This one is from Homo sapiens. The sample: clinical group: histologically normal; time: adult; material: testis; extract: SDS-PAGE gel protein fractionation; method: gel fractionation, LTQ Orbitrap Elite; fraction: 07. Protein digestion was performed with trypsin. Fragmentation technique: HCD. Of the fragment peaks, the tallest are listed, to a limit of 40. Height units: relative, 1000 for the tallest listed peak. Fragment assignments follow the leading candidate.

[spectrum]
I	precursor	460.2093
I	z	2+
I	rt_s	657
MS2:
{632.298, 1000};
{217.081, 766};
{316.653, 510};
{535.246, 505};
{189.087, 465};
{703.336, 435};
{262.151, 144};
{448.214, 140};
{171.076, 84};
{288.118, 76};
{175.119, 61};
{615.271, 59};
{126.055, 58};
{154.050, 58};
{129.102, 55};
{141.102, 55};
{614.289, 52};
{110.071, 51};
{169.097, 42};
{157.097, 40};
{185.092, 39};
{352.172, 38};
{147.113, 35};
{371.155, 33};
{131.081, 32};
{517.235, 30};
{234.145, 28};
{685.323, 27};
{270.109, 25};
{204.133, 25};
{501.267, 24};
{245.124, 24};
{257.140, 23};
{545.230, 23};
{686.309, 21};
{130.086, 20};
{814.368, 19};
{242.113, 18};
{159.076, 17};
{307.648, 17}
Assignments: 175.12 = y1 +R, 262.15 = y2 +S, 448.21 = y4 +GE, 535.25 = y5 +S, 632.30 = y6 +P, 316.65 = y6(2+), 703.34 = y7 +A, 352.17 = y7(2+), 217.08 = b2 +SE, 288.12 = b3 +A, 245.12 = y2-NH3, 517.24 = y5-H2O, 614.29 = y6-H2O, 615.27 = y6-NH3, 307.65 = y6-H2O(2+), 685.32 = y7-H2O, 686.31 = y7-NH3, 814.37 = y8-H2O, 270.11 = b3-H2O, 189.09 = a2, 141.10 = internal-AP-CO, 157.10 = internal-PS-CO, 169.10 = internal-AP, 185.09 = internal-PS, 242.11 = internal-PSG, 371.16 = internal-PSGE
Likeliest peptide: SEAPSGESR
P(correct): 99%
Chemical formula: C35H58N12O17
Monoisotopic mass: 918.4043 Da
Error: -0.3 ppm
Measured neutral mass: 918.404 Da